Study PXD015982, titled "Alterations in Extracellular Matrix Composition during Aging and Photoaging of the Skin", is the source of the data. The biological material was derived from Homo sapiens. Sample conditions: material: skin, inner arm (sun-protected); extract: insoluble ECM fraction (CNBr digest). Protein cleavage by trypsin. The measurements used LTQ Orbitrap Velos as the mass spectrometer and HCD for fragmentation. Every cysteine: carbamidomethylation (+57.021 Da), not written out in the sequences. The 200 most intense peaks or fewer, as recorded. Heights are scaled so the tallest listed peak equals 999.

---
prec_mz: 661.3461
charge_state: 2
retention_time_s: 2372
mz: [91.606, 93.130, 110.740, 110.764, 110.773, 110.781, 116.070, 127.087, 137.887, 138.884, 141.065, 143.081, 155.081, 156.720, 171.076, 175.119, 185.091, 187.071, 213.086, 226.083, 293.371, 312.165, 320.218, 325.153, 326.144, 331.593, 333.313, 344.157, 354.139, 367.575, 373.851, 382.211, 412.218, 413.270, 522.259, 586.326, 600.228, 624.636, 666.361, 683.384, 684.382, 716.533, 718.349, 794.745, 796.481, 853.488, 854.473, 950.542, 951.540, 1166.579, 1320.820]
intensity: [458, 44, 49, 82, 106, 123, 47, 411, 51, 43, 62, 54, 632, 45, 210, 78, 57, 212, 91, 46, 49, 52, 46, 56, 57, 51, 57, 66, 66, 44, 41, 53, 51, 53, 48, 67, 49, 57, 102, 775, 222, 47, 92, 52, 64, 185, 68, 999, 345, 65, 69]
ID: GEGGAPGLP(ox)GIAGPR (uncertain); GEGGAPGLPGIAGP(ox)R (outside chance)
Measured neutral mass: 1320.678 Da
Ion assignments, taking the likeliest candidate: 127.09 = PG-CO internal, 143.08 = P(ox)G-CO internal, 155.08 = PG internal, 171.08 = P(ox)G internal, 175.12 = y1, 187.07 = b2, 226.08 = b3-H2O, 312.17 = y3-NH3, 354.14 = b5-H2O, 412.22 = P(ox)GIAG internal, 666.36 = y7-NH3, 683.38 = y7, 684.38 = y7 M+1, 853.49 = y9, 950.54 = y10, 951.54 = y10 M+1